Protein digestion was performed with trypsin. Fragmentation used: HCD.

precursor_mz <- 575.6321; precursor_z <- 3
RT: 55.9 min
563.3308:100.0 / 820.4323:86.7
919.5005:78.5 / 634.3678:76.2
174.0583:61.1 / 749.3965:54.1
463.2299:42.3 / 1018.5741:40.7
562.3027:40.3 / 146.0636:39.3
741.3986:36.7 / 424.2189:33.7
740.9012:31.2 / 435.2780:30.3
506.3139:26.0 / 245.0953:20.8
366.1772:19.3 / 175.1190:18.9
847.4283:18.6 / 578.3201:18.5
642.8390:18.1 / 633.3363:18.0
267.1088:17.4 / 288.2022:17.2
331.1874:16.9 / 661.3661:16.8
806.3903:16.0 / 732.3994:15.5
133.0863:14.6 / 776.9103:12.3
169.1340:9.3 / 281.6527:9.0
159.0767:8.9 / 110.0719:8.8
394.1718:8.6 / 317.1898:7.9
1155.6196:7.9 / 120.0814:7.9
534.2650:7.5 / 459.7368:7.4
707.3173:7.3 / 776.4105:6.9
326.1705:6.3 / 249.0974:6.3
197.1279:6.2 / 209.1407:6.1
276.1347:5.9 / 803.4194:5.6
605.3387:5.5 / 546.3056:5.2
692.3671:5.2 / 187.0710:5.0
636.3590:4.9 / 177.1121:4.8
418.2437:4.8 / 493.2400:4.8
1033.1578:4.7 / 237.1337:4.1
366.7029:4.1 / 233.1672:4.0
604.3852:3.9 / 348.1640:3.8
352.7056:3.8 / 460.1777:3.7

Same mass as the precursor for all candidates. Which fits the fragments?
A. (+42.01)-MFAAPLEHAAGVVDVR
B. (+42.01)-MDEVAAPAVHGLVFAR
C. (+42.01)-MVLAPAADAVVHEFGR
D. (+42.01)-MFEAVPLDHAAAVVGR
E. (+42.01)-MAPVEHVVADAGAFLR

Pick E, (+42.01)-MAPVEHVVADAGAFLR. In terms of matched b and y ions, the counts are 3 for A, 3 for B, 3 for C, 3 for D and 20 for E.

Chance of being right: 99%
Ions assigned:
563.3308,y(5)
820.4323,y(8)
919.5005,y(9)
634.3678,y(6)
174.0583,b(1)
749.3965,y(7)
463.2299,PVEH internal
1018.5741,y(10)
562.3027,PVEHV internal
146.0636,a(1)
741.3986,y(14)(2+) 13C
740.9012,y(14)(2+)
435.2780,y(3)
506.3139,y(4)
245.0953,b(2)
366.1772,VEH internal
175.1190,y(1)
578.3201,y(11)(2+)
642.8390,y(12)(2+)
267.1088,EH internal
288.2022,y(2)
661.3661,PVEHVV internal
806.3903,b(7)
776.9103,y(15)(2+) 13C
169.1340,PV-28 internal
159.0767,AD-28 internal
110.0719,immonium H
1155.6196,y(11)
120.0814,immonium F
707.3173,b(6)
776.4105,y(15)(2+)
326.1705,PVE internal
249.0974,EH-18 internal
197.1279,PV internal
209.1407,HV-28 internal
276.1347,GAF internal
546.3056,y(5)-17
692.3671,y(13)(2+)
187.0710,AD internal
418.2437,y(3)-17
237.1337,HV internal
348.1640,VEH-18 internal